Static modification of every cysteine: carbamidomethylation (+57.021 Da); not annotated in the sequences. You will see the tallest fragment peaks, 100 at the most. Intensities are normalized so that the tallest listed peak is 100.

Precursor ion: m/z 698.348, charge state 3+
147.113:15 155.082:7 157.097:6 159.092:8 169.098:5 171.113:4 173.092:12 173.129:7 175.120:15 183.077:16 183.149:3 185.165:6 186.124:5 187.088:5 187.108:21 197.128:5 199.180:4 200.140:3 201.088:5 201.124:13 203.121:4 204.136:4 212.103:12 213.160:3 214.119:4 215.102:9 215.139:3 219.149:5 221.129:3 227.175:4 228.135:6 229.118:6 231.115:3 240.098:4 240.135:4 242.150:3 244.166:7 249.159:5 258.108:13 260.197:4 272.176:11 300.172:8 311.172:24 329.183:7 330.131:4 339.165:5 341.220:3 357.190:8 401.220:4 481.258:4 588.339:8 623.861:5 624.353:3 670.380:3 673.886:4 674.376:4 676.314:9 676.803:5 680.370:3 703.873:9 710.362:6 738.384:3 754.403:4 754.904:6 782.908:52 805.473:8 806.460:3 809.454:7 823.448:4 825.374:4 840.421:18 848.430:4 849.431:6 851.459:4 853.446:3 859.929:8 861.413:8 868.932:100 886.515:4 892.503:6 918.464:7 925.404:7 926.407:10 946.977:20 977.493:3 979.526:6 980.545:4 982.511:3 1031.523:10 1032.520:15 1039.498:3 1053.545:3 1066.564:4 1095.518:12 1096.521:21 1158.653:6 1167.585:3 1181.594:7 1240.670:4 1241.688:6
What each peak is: 175.120 y1 | 710.362 y6 | 823.448 y7 | 588.339 y10++ | 623.861 y11++ | 703.873 y12++ | 754.403 y13++ | 782.908 y14++ | 840.421 y15++ | 868.932 y16++ | 918.464 y17++ | 946.977 y18++ | 982.511 y19++ | 201.088 b2 | 258.108 b3 | 1158.653 y10-NH3 | 859.929 y16-H2O++ | 183.077 b2-H2O | 240.098 b3-H2O | 339.165 b4-H2O | 173.092 a2 | 214.119 internal GVG | 228.135 internal AGV | 754.904 y13++ iso1
Rank 1: EAGVGN[+0.9840]GTCAPVRLPFSGFR
Assignment confidence: almost certain
Mods: deamidation on N6
Elemental formula: C91H141N27O28S
Theoretical neutral mass: 2092.0160 Da
Share of listed intensity explained: 41%
Cleavages seen: 13 of 19
Organism: Homo sapiens
Precursor neutral mass: 2092.022 Da

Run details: The biological material was derived from Homo sapiens. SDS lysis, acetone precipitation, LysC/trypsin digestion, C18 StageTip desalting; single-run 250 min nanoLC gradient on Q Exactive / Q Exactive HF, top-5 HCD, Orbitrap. Experimental condition: material: high-grade serous ovarian tumour tissue; clinical group: high-grade serous ovarian cancer. Protein digestion was performed with trypsin. The data were collected using HCD fragmentation.